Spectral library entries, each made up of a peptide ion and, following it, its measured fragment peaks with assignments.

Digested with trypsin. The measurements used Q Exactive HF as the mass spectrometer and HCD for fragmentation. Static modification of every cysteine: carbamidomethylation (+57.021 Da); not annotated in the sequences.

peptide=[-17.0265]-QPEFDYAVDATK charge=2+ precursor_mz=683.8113
120.081 66 imm(F)
129.102 38 y1-H2O
130.086 21 y1-NH3
136.076 69 imm(Y)
141.066 15
143.082 78
143.118 12
147.113 31 y1
158.092 13
166.061 48
169.061 10
169.097 17
175.119 43
181.097 13 a2
183.149 13
186.088 49
205.097 9
209.092 17 b2
211.144 19
214.119 29
223.156 18
228.135 12
231.114 11
234.124 25
242.151 10
244.165 11
248.161 10 y2
249.160 10
250.119 22
251.150 54
257.121 11
261.124 10
278.114 13
283.141 18
304.130 10
311.135 9
321.157 11
328.162 17
338.135 19 b3
349.151 17
391.195 10
398.221 13
434.227 16 y4
446.204 20
491.224 12
531.295 25
533.294 13 y5
548.320 100
571.273 10
604.330 17 y6
647.390 30
761.432 91
767.395 13 y7
874.517 78
875.519 95
882.422 12 y8
1011.577 11
1037.576 30
1038.582 53
1082.603 14
1151.622 14
1152.625 29
1153.643 10
1223.664 13
ID confidence: 0.99

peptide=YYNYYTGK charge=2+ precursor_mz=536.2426
120.081 4
127.050 2
129.102 10 y1-H2O
130.086 4 y1-NH3
136.076 100 imm(Y)
144.065 2
147.044 1
147.113 7 y1
155.045 2
171.113 2
172.072 2
175.119 4
181.097 1
183.112 1
186.123 1 y2-H2O
187.144 8
189.087 2
199.107 1
200.140 6
204.134 6 y2
215.139 2
217.137 1
219.113 2
228.134 2
233.094 1
246.182 2
250.119 3 internal YN-CO
260.196 1
265.119 1 internal YT
267.113 1
278.114 5 internal YN
299.063 1
299.139 17 a2
305.182 9 y3
327.133 2 b2
355.161 2
441.178 4 b3
468.246 5 y4
631.310 2 y5
702.405 1
728.319 1 y6-NH3
743.394 3
745.351 4 y6
794.347 1
803.452 1
844.443 2
908.415 2 y7
ID confidence: 0.99